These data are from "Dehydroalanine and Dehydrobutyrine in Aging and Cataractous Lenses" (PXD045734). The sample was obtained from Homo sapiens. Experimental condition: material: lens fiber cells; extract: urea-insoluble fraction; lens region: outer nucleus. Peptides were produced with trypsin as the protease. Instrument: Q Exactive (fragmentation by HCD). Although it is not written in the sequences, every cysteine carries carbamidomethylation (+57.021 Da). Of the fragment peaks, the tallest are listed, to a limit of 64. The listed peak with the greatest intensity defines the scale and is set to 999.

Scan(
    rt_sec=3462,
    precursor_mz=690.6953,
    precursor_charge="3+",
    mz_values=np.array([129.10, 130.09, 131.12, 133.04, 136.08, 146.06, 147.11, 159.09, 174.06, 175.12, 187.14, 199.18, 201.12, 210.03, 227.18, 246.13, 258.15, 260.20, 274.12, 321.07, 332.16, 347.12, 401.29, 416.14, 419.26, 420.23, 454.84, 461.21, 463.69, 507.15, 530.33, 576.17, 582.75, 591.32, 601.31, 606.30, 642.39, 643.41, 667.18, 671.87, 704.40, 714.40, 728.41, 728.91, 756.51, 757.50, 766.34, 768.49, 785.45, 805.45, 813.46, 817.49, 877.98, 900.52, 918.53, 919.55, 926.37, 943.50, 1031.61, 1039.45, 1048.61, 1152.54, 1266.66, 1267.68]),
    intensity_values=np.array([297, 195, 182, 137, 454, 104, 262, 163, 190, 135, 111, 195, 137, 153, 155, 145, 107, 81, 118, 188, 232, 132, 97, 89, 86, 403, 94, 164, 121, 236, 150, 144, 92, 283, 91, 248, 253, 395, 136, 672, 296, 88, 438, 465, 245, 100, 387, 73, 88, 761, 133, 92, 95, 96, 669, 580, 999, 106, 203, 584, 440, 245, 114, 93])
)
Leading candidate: TLKEVAYILLCCWCIK, secure
Modified residues: only the fixed ones | Mass error: +6.2 ppm | Bonds covered: 9 of 15 | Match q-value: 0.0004 | From protein: Lens epithelial cell protein LEP503 (LENEP, Q9Y5L5) | Observed mass: 2069.064 Da | Order not shown by the fragments: T1-A6, C12-W13
Assignments: 147.11 (y1), 260.20 (y2), 420.23 (y3), 766.34 (y5), 926.37 (y6), 463.69 (y6^2), 1039.45 (y7), 1152.54 (y8), 642.39 (b6), 805.45 (b7), 918.53 (b8), 1031.61 (b9), 129.10 (y1-H2O), 130.09 (y1-NH3), 900.52 (b8-H2O), 187.14 (a2), 199.18 (internal IL-CO), 227.18 (internal IL), 246.13 (internal LC-CO), 258.15 (internal KE), 274.12 (internal LC), 321.07 (internal CC), 347.12 (internal CW), 507.15 (internal CCW), 667.18 (internal CCWC), 133.04 (Imm-C(cam)), 136.08 (Imm-Y), 159.09 (Imm-W)